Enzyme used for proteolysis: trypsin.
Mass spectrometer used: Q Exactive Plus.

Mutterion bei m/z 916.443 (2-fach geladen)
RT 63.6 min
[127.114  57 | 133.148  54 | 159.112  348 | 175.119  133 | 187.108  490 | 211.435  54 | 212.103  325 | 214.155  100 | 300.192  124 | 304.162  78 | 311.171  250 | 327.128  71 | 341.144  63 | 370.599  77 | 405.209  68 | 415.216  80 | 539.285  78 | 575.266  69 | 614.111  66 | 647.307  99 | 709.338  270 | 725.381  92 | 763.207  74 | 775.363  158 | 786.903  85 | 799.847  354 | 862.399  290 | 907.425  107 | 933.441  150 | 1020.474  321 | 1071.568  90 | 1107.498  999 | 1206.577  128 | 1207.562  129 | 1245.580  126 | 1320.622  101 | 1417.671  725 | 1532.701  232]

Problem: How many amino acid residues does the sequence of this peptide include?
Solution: Peptide length = 17 residues.

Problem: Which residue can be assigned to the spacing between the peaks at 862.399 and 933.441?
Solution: The residue matching the gap of 71.042 is alanine (A), residue mass 71.037.

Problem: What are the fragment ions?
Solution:
175.12 y1+ +R
304.16 y2+ +E
405.21 y3+ +T
647.31 y5+ +NQ
775.36 y6+ +Q
862.40 y7+ +S
933.44 y8+ +A
1020.47 y9+ +S
1107.50 y10+ +S
1206.58 y11+ +V
1320.62 y12+ +N
1417.67 y13+ +P
709.34 y13++
1532.70 y14+ +D
187.11 b2+ +SV
300.19 b3+ +I
415.22 b4+ +D
725.38 b7+ +PNV
159.11 a2+
907.43 prec-H2O++
212.10 internal PN
311.17 internal PNV
327.13 internal DPN

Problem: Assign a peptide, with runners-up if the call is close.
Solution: SVIDPNVSSASQNQTER
Assignment confidence: 0.99